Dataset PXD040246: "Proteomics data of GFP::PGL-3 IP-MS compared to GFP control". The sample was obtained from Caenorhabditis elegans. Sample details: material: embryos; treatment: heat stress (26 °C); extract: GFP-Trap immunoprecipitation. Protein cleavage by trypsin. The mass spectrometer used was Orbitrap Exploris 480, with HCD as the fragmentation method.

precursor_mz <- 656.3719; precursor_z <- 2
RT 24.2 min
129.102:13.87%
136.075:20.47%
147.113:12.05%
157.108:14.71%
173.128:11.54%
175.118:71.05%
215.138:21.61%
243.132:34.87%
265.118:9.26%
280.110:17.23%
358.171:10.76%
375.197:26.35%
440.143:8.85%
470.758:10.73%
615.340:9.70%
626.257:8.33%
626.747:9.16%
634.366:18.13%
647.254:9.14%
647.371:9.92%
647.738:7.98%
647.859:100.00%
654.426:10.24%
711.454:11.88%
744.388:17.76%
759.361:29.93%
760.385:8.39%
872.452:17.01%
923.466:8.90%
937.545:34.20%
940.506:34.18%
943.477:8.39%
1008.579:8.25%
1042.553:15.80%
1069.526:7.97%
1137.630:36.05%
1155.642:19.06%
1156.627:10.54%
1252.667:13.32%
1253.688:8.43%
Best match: RIVALTGPEAER 99%
Modified residues: none
Elemental formula: C56H98N18O18
Calculated monoisotopic mass: 1310.7306 Da
Error: -1.1 ppm
Explained intensity: 59%
Backbone bonds with an ion: 10 of 11
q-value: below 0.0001
From protein: Alanine--tRNA ligase, cytoplasmic (aars-2, O01541)
Taxon: Caenorhabditis elegans
Observed mass: 1310.729 Da
Residues whose order the peaks leave open: P8-E9
Interpreted peaks: 175.118 [y1]; 375.197 [y3]; 759.361 [y7]; 872.452 [y8]; 943.477 [y9]; 1042.553 [y10]; 1155.642 [y11]; 654.426 [b6]; 711.454 [b7]; 937.545 [b9]; 1008.579 [b10]; 1137.630 [b11]; 157.108 [y1-18]; 358.171 [y3-17]; 647.371 [prec-18^2]; 647.859 [prec-17^2]; 215.138 [int LT]